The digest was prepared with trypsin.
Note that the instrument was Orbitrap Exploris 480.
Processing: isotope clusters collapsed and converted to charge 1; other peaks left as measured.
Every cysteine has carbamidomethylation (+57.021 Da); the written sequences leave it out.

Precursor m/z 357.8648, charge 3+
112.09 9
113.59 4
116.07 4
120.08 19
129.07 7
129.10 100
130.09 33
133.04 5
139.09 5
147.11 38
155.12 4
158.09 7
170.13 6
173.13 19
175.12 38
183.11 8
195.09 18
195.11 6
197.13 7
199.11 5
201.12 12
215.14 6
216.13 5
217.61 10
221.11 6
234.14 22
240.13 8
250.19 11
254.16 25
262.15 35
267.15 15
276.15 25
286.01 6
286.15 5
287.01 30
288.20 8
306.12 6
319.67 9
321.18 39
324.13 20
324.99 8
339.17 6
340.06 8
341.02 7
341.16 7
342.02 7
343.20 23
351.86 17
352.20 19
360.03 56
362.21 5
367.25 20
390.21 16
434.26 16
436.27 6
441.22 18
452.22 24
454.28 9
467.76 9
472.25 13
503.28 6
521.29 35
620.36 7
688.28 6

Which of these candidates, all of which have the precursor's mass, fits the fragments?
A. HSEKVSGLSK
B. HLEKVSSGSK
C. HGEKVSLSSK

C - HGEKVSLSSK. Matched fragment ions of the b and y series: 3 for A, 3 for B and 12 for C.

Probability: 99%
Peaks accounted for: 129.10 (y1-H2O) | 321.18 (y3) | 147.11 (y1) | 521.29 (y5) | 130.09 (y1-NH3) | 276.15 (b5++) | 452.22 (b4) | 234.14 (y2) | 324.13 (b3) | 352.20 (precursor-H2O+++ isotope) | 195.09 (b2) | 351.86 (precursor-H2O+++) | 434.26 (y4) | 267.15 (b5-H2O++) | 217.61 (b4-H2O++) | 319.67 (b6++) | 467.76 (y9++) | 620.36 (y6) | 503.28 (y5-H2O) | 306.12 (b3-H2O) | 216.13 (y2-H2O)